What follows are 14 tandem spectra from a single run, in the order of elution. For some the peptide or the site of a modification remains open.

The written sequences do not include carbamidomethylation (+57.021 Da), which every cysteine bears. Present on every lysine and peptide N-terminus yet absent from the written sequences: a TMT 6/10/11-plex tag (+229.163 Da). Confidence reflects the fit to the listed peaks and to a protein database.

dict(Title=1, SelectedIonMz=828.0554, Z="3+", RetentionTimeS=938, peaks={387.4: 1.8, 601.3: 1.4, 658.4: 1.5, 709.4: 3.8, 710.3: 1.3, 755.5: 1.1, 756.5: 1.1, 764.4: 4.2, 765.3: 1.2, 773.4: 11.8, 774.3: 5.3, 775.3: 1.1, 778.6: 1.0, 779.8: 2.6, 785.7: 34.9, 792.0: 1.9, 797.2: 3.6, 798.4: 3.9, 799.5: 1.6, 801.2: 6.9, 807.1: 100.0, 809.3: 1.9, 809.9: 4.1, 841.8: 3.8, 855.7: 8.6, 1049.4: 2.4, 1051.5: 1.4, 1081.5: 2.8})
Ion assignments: 773.4 [y6]; 601.3 [b3]; 1081.5 [b18++]; 798.4 [a6]; 855.7 [b14++ or y15-H2O++]; 774.3 [y6 13C]
Rank 1: ENQGPAPQGM[Oxidation]IM[Oxidation]GHPPQEM[Oxidation]R
Conf.: weak, 40%

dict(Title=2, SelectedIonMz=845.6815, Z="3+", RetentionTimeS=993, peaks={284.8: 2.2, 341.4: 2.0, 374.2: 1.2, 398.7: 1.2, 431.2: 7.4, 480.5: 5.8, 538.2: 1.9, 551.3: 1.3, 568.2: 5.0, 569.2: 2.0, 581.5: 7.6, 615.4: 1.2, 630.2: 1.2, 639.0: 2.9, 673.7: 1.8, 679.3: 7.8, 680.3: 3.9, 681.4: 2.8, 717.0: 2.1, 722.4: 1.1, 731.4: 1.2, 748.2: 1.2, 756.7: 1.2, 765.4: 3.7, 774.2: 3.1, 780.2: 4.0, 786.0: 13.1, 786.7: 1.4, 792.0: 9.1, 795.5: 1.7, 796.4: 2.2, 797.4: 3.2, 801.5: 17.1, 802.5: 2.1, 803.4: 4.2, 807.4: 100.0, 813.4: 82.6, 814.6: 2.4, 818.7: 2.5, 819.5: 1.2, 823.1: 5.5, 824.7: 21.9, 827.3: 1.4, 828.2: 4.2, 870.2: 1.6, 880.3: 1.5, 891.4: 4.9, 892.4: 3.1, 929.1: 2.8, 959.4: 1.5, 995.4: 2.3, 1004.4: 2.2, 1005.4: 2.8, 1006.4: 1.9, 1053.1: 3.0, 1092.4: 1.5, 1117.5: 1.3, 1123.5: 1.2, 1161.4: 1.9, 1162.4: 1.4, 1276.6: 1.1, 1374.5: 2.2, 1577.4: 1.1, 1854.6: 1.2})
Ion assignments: -
Rank 1: no peptide assigned

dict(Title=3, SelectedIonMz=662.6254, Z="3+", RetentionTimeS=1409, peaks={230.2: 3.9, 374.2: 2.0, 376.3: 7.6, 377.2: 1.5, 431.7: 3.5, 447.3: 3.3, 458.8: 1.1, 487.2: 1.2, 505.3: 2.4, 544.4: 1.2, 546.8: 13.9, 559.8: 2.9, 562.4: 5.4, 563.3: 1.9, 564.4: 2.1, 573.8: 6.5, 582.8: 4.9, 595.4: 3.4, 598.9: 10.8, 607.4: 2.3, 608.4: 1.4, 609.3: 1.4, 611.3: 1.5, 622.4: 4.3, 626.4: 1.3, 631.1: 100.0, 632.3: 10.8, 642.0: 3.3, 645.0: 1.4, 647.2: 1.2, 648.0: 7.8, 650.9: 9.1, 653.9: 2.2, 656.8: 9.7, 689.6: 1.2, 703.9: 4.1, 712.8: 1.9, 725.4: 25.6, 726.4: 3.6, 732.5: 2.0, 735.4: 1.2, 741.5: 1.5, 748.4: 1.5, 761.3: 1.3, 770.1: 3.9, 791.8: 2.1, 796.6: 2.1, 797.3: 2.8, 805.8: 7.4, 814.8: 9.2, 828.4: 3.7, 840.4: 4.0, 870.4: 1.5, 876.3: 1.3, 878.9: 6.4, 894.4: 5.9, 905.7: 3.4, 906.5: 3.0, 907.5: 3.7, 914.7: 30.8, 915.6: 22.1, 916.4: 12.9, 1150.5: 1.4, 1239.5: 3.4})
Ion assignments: 376.3 [y1]; 505.3 [y2]; 562.4 [y3]; 725.4 [y4]; 840.4 [y5]; 546.8 [y7++]; 828.4 [y11++]; 894.4 [b5]; 573.8 [b7++]; 631.1 [b8++]; 805.8 [b11++]; 622.4 [b8-H2O++]; 703.9 [b9-H2O++]; 656.8 [p-H2O+++]; 377.2 [y1 13C]; 563.3 [y3 13C]; 726.4 [y4 13C]
Rank 1: TCNCETEDYGEK plus a sodium ion in place of a proton (+21.982 Da), site not determined
Conf.: strong, 90%

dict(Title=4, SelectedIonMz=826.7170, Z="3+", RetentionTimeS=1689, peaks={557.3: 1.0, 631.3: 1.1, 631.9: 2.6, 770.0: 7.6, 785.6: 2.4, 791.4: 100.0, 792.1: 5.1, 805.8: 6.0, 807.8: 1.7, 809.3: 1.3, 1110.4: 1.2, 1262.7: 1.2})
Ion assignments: 557.3 [y5]
Rank 1: DM[Dioxidation]GSCEIYPQTIQHNPNGR
Conf.: very weak, 30%

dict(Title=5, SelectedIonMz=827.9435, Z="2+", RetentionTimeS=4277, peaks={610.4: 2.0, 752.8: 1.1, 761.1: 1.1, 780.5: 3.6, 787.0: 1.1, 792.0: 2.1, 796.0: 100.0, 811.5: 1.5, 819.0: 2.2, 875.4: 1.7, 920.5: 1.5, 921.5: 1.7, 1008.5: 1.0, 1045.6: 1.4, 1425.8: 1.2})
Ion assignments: 610.4 [b4]; 780.5 [b6]; 819.0 [p-H2O++]
Rank 1: PGPEGLPGM[Oxidation]ALGASR
Conf.: weak, 60%

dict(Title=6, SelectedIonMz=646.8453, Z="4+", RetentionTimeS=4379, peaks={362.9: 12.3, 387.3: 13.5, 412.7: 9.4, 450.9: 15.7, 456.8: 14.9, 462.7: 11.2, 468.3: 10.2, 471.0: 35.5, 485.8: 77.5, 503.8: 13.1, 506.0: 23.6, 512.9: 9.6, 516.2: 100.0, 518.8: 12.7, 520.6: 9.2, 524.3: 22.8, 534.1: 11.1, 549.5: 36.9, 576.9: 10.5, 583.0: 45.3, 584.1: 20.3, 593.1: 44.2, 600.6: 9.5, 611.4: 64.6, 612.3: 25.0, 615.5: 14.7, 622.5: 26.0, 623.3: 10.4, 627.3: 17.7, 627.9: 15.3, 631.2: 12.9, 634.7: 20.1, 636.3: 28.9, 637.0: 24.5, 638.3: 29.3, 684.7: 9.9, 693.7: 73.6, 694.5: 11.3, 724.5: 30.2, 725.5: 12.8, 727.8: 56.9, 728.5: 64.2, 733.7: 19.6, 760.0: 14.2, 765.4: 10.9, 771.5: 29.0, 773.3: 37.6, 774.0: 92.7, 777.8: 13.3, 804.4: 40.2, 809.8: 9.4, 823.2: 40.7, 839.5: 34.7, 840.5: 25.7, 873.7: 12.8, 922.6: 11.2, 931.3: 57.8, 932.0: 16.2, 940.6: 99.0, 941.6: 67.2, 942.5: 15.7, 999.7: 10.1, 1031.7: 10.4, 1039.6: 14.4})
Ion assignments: 387.3 [y3]; 524.3 [y4]; 611.4 [y5]; 724.5 [y6]; 362.9 [y6++]; 839.5 [y7]; 940.6 [y8]; 471.0 [y8++]; 1039.6 [y9]; 999.7 [y19++]; 450.9 [b4++]; 549.5 [b7++]; 593.1 [b8++]; 693.7 [b10++]; 773.3 [b11++]; 823.2 [b12++]; 873.7 [b13++]; 931.3 [b14++]; 804.4 [b19+++]; 600.6 [y10++ or y17+++]; 684.7 [b2 or b10-H2O++]; 612.3 [y5 13C]; 725.5 [y6 13C]; 941.6 [y8 13C]
Rank 1: KPTDGAS[Dehydrated]SSNCVTDISHLVR
Conf.: weak, 50%
Also possible: KPTD[Dehydrated]GASSSNCVTDISHLVR, very weak, 10%; KPT[Dehydrated]DGASSSNCVTDISHLVR, very weak, 10%; KPTDGASS[Dehydrated]SNCVTDISHLVR, very weak, 5%
The site of the modification is ambiguous.

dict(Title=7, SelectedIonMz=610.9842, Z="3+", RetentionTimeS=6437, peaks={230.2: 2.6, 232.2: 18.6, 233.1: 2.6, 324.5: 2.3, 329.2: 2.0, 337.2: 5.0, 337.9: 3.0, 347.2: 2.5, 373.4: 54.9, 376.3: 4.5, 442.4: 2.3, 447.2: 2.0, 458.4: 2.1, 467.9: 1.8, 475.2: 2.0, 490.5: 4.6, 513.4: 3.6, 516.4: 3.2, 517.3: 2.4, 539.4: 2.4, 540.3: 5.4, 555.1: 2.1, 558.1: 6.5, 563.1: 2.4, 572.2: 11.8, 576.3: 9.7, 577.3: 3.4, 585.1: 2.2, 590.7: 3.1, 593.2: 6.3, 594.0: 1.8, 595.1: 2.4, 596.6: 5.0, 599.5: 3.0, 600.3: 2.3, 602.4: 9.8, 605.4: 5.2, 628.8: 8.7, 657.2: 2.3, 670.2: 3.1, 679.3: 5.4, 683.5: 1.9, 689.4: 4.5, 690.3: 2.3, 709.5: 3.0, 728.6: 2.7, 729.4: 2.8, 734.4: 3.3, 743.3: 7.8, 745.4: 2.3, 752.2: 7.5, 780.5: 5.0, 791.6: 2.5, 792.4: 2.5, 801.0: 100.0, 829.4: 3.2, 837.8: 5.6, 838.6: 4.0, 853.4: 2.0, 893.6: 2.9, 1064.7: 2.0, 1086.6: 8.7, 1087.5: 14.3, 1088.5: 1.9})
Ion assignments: 232.2 [y2]; 347.2 [y3]; 576.3 [y5]; 689.4 [y6]; 1086.6 [y9]; 745.4 [b4]; 373.4 [b4++]; 490.5 [b6++]; 572.2 [b7++]; 628.8 [b8++]; 516.4 [b2-NH3]; 602.4 [a3]; 577.3 [y5 13C]; 690.3 [y6 13C]
Rank 1: RFPDFSYITQN[Deamidated]GR
Conf.: strong, 95%
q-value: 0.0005

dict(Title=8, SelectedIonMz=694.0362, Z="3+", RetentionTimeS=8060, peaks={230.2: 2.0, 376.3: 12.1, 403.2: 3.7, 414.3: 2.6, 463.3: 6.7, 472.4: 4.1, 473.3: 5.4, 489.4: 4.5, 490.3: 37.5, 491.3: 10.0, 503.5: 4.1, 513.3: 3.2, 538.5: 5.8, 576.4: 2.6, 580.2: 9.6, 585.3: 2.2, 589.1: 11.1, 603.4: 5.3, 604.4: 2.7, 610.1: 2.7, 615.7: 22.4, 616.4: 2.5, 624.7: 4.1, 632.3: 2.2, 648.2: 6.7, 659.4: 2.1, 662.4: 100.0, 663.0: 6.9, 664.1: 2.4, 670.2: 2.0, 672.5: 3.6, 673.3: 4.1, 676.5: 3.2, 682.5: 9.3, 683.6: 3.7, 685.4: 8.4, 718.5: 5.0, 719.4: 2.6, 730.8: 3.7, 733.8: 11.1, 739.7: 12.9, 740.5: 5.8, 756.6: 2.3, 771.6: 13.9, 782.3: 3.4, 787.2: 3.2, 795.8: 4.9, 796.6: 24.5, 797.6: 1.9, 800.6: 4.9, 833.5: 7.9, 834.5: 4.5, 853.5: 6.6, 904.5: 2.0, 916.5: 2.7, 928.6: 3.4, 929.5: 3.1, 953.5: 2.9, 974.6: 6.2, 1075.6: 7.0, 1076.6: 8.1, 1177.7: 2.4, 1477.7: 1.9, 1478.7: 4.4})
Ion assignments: 376.3 [y1]; 490.3 [y2]; 603.4 [y3]; 718.5 [y4]; 833.5 [y5]; 904.5 [y6]; 503.5 [y7++]; 662.4 [y10++]; 513.3 [b3]; 756.6 [b5]; 928.6 [b7]; 1075.6 [b8]; 538.5 [b8++]; 589.1 [b9++]; 1477.7 [b12]; 739.7 [b12++]; 472.4 [y2-H2O]; 473.3 [y2-NH3]; 853.5 [b6-H2O]; 580.2 [b9-H2O++]; 615.7 [b10-H2O++]; 491.3 [y2 13C]; 604.4 [y3 13C]; 719.4 [y4 13C]; 834.5 [y5 13C]
Rank 1: GLLDQN[Deamidated]GFTADDINK
Conf.: very strong, 98%

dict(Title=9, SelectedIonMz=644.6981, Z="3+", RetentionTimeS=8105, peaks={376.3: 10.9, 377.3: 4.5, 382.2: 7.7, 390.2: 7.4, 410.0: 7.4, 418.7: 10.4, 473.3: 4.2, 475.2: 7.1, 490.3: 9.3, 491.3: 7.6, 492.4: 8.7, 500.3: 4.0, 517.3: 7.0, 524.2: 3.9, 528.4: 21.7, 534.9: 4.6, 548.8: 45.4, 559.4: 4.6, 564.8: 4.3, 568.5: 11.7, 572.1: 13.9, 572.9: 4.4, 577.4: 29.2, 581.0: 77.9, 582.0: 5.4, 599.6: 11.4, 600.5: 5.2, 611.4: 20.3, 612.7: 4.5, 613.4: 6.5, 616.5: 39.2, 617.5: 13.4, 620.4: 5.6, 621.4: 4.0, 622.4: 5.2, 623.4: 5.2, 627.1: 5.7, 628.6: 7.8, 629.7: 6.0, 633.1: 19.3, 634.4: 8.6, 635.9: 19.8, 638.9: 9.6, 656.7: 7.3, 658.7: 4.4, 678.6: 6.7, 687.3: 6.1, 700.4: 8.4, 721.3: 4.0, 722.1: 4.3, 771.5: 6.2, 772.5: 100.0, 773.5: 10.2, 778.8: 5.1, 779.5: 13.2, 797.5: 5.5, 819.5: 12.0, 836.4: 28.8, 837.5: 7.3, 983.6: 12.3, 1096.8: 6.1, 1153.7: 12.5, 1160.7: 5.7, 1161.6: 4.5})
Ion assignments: -
Rank 1: no confident match

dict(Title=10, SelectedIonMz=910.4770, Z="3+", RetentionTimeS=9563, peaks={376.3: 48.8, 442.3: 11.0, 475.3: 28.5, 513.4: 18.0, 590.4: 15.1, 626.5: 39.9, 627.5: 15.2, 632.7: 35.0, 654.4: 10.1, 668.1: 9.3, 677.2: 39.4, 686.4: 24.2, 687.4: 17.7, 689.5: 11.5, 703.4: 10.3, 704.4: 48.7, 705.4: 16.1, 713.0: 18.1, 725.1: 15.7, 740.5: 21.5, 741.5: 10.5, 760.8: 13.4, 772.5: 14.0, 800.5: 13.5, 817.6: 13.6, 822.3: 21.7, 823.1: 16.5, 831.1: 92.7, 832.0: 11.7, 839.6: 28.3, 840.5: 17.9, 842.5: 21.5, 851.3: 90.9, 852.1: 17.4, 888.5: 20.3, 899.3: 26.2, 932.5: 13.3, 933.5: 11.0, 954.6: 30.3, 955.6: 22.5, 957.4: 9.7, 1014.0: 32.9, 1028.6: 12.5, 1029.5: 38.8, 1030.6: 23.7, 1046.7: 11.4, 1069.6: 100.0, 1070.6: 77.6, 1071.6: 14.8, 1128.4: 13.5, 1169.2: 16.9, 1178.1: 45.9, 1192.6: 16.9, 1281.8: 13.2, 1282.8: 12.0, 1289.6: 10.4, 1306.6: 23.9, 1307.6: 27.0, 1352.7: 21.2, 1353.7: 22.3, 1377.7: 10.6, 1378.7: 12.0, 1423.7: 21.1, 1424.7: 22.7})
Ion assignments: 376.3 [y1]; 475.3 [y2]; 590.4 [y3]; 704.4 [y4]; 817.6 [y5]; 932.5 [y6]; 1046.7 [y7]; 1306.6 [y9]; 1377.7 [y10]; 689.5 [y10++]; 725.1 [y11++]; 831.1 [y13++]; 888.5 [y14++]; 442.3 [b2]; 513.4 [b3]; 626.5 [b4]; 740.5 [b5]; 839.6 [b6]; 954.6 [b7]; 1069.6 [b8]; 1281.8 [b10]; 1352.7 [b11]; 677.2 [b11++]; 1423.7 [b12]; 760.8 [b13++]; 842.5 [b14++]; 1014.0 [b17++]; 1128.4 [b19++]; 1178.1 [b20++]; 686.4 [y4-H2O]; 800.5 [y5-NH3]; 1028.6 [y7-H2O]; 1029.5 [y7-NH3]; 632.7 [b10-H2O++]; 668.1 [b11-H2O++]; 703.4 [b12-H2O++]; 627.5 [b4 13C]; 705.4 [y4 13C]; 741.5 [b5 13C]; 840.5 [b6 13C]; 955.6 [b7 13C]; 1030.6 [y7-NH3 13C]; 1282.8 [b10 13C]; 1353.7 [b11 13C]; 1424.7 [b12 13C]
Rank 1: VIAINVDDPDAAN[Ammonia-loss]YNDINDVK
Conf.: weak, 55%
Also possible: VIAINVDDPDAANYN[Ammonia-loss]DINDVK, very weak, 20%
The site of the modification is ambiguous.

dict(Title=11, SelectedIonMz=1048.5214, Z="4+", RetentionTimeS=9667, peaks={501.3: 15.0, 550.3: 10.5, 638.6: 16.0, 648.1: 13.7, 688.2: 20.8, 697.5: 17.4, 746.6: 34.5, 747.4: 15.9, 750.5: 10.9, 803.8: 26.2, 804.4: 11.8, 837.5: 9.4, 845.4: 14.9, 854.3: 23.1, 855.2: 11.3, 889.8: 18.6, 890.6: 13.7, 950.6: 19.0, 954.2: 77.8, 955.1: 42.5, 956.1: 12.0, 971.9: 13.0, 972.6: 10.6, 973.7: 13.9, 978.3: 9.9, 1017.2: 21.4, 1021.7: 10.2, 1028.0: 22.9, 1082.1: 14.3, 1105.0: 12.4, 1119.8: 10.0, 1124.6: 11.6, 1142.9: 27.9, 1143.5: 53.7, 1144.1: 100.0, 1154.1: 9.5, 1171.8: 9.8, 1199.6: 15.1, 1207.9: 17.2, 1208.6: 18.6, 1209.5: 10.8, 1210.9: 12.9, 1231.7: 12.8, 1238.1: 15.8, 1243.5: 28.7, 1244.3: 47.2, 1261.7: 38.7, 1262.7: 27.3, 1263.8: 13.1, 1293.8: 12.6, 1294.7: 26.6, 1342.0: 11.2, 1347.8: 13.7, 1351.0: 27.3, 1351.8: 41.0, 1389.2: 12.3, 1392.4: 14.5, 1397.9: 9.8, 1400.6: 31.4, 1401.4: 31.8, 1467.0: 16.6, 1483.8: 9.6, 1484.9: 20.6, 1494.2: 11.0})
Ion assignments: 550.3 [y3]; 750.5 [y5]; 837.5 [y6]; 950.6 [y7]; 1261.7 [y10]; 1143.5 [y19++]; 1207.9 [y20++]; 1351.0 [y23++]; 1400.6 [y24++]; 501.3 [b2]; 746.6 [b12++]; 954.2 [b16++]; 1144.1 [b20-H2O++]; 1293.8 [y22++ or b10]; 1262.7 [y10 13C]
Rank 1: RN[Deamidated]GDGSLLYSVVNTAEPDADEEETHPVDLSSLSSK
Conf.: moderate, 70%
Also possible: RNGDGSLLYSVVN[Deamidated]TAEPDADEEETHPVDLSSLSSK, very weak, 5%
The site of the modification is ambiguous.

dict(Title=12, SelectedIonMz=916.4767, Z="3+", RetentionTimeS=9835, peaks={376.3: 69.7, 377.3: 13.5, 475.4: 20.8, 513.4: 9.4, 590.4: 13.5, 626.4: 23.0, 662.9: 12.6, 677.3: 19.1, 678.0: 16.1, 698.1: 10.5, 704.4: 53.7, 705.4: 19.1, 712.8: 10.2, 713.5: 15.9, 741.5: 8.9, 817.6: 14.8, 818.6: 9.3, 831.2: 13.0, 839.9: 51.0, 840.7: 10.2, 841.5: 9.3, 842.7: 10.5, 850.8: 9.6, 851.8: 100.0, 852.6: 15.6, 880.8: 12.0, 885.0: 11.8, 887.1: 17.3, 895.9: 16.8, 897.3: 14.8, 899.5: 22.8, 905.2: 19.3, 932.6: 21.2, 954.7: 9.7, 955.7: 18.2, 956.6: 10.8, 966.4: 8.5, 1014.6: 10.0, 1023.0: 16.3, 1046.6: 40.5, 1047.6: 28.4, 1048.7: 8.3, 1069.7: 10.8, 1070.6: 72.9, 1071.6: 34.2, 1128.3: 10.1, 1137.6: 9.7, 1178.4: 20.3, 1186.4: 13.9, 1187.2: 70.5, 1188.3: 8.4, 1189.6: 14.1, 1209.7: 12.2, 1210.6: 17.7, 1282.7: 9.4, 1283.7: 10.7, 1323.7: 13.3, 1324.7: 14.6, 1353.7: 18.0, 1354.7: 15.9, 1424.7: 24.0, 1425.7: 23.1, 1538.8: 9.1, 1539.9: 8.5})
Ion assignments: 376.3 [y1]; 475.4 [y2]; 590.4 [y3]; 704.4 [y4]; 817.6 [y5]; 932.6 [y6]; 1046.6 [y7]; 1209.7 [y8]; 1323.7 [y9]; 698.1 [y10++]; 954.7 [y15++]; 513.4 [b3]; 626.4 [b4]; 741.5 [b5]; 955.7 [b7]; 1070.6 [b8]; 1282.7 [b10]; 1353.7 [b11]; 1424.7 [b12]; 1538.8 [b13]; 851.8 [b14++]; 1023.0 [b17++]; 899.5 [b15-H2O++]; 377.3 [y1 13C]; 705.4 [y4 13C]; 818.6 [y5 13C]; 956.6 [b7 13C]; 1047.6 [y7 13C]; 1071.6 [b8 13C]; 1354.7 [b11 13C]; 1425.7 [b12 13C]; 1539.9 [b13 13C]
Rank 1: VIAIN[Deamidated]VDDPDAANYNDINDVK
Conf.: very strong, 98%

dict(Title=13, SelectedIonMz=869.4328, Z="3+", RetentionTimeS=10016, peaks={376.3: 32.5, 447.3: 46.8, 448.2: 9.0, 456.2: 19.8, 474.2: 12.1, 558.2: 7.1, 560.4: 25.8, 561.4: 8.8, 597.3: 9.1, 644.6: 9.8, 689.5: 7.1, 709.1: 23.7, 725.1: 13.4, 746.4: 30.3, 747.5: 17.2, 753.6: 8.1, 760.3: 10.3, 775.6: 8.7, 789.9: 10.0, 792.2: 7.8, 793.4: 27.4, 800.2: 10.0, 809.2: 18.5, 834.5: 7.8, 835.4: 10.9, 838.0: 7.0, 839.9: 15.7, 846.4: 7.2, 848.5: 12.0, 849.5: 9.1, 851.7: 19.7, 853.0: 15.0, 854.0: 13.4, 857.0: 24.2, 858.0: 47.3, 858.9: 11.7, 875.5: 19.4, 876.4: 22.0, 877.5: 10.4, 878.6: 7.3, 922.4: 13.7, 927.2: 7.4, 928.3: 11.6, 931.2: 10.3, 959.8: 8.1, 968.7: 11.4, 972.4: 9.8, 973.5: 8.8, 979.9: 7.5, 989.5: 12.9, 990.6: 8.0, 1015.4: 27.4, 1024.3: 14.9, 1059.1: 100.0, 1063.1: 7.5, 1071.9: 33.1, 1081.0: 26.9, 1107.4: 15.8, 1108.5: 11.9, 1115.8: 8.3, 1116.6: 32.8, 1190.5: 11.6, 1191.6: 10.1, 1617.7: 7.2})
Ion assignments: 376.3 [y1]; 447.3 [y2]; 560.4 [y3]; 689.5 [y4]; 746.4 [y5]; 877.5 [y6]; 990.6 [y7]; 709.1 [y12++]; 760.3 [b5]; 875.5 [b6]; 972.4 [b7]; 1190.5 [b8]; 931.2 [b15++]; 959.8 [b16++]; 1024.3 [b17++]; 809.2 [b13++ or y13-H2O++]; 448.2 [y2 13C]; 561.4 [y3 13C]; 747.5 [y5 13C]; 878.6 [y6 13C]; 1191.6 [b8 13C]
Rank 1: EATNDDPW[Dioxidation]GPSGQLMGEIAK
Conf.: strong, 85%
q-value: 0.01

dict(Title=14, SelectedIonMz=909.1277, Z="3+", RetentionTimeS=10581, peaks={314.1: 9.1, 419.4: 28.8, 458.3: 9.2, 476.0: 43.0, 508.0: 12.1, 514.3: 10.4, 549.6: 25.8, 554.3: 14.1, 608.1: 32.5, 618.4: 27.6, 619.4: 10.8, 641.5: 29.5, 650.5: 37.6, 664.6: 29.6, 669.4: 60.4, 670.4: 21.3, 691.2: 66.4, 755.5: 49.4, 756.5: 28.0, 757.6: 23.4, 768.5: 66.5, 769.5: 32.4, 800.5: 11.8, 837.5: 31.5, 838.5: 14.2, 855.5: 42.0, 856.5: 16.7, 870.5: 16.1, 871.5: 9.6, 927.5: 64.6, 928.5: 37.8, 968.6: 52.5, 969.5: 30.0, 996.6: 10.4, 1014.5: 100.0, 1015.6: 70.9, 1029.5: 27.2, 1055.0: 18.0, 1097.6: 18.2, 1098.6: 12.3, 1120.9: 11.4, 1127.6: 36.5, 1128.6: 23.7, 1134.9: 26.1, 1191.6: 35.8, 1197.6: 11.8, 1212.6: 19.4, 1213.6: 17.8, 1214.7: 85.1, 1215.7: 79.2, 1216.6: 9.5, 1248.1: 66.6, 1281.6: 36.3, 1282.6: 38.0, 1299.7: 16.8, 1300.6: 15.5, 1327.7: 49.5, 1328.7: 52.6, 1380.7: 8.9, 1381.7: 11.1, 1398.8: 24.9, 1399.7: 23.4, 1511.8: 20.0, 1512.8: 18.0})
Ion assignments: 458.3 [y4]; 618.4 [y5]; 755.5 [y6]; 870.5 [y7]; 927.5 [y8]; 1014.5 [y9]; 508.0 [y9++]; 1127.6 [y10]; 1214.7 [y11]; 608.1 [y11++]; 1327.7 [y12]; 664.6 [y12++]; 1029.5 [y19++]; 554.3 [b4]; 669.4 [b5]; 768.5 [b6]; 855.5 [b7]; 968.6 [b8]; 1097.6 [b9]; 549.6 [b9++]; 1212.6 [b10]; 1299.7 [b11]; 1398.8 [b12]; 1511.8 [b13]; 1055.0 [b19++]; 1134.9 [b20++]; 996.6 [y9-H2O]; 1197.6 [y11-NH3]; 837.5 [b7-H2O]; 1281.6 [b11-H2O]; 691.2 [b12-H2O++]; 619.4 [y5 13C]; 670.4 [b5 13C]; 769.5 [b6 13C]; 838.5 [b7-H2O 13C]; 871.5 [y7 13C]; 969.5 [b8 13C]; 1015.6 [y9 13C]; 1098.6 [b9 13C]; 1128.6 [y10 13C]; 1213.6 [b10 13C]; 1215.7 [y11 13C]; 1300.6 [b11 13C]; 1399.7 [b12 13C]; 1512.8 [b13 13C]
Rank 1: D[Dehydrated]GVADVSIEDSVISLSGDHCIIGR
Conf.: moderate, 75%
Also possible: DGVAD[Dehydrated]VSIEDSVISLSGDHCIIGR, very weak, 10%
The site of the modification is ambiguous.

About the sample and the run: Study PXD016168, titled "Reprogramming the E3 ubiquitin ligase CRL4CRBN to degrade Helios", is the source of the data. Sample origin: Homo sapiens. Recorded for this sample: run type: fraction series; strain: Jurkat; material: cells; health: T-cell acute lymphoblastic leukemia cell line; time: 4 hours; tmt channels: vehicle (DMSO) x3, ALV1 1 µM, ALV2 1 µM; fraction: 7. Cleavage enzyme: trypsin. Setup: Orbitrap Fusion Lumos, CID. Low-resolution MS/MS; allow 0.5 m/z on fragment masses.